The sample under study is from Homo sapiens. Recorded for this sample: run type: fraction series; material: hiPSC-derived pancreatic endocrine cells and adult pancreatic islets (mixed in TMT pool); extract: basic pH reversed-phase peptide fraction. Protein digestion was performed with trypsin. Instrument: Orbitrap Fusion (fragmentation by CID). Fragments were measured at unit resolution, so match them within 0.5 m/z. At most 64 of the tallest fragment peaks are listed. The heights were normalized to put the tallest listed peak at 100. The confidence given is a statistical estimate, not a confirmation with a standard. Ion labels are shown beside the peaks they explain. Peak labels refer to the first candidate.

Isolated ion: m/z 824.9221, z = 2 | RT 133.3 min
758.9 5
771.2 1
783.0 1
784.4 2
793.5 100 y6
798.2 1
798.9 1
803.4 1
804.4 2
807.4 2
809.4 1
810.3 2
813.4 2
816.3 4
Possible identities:
1. [+229.1629]-GM[+15.9949]AFFGLTEFQR: 0.60
Neutral mass: 1647.830 Da